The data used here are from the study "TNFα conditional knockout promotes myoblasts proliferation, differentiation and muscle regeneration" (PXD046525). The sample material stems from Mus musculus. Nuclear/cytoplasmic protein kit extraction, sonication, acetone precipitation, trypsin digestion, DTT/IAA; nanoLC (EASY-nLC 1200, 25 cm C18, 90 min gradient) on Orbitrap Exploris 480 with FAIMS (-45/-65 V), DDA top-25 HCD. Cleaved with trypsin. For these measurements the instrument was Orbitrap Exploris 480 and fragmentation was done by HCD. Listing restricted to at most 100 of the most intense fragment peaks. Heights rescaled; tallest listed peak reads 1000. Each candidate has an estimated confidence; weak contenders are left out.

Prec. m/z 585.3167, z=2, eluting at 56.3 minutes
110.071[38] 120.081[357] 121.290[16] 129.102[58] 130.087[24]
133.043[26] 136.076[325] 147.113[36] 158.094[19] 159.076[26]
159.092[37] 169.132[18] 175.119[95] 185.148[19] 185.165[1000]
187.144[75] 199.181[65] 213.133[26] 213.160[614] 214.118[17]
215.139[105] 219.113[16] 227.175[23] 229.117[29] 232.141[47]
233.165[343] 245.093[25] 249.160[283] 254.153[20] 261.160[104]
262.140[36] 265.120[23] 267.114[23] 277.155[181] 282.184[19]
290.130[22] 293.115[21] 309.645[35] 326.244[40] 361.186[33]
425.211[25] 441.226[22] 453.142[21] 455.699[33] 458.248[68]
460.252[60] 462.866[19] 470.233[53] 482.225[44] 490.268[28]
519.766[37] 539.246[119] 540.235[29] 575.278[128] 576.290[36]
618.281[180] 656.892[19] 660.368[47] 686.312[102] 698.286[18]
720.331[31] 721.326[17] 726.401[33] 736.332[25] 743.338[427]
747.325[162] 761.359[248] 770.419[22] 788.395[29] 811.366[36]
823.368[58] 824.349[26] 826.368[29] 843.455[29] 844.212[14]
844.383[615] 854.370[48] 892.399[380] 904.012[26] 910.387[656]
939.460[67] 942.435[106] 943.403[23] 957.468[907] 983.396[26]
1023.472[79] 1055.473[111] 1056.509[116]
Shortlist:
1) LVLTGFGGYDK 99%
Modifications: none; Elemental formula: C55H84N12O16; Precursor error: +5.1 ppm; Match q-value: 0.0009; Measured neutral mass: 1168.619 Da
Matched peaks: y1 at 147.11; y2 at 262.14; y4 at 482.23; y5 at 539.25; y6 at 686.31; y7 at 743.34; y8 at 844.38; y9 at 957.47; b2 at 213.16; b3 at 326.24; y1-H2O at 129.10; y1-NH3 at 130.09; y8-H2O at 826.37; y9-H2O at 939.46; y9-H2O++ at 470.23; y10-H2O++ at 519.77; a2 at 185.17; int(TG) at 159.08; int(LT-CO) at 187.14; int(LT) at 215.14; immonium F at 120.08; immonium Y at 136.08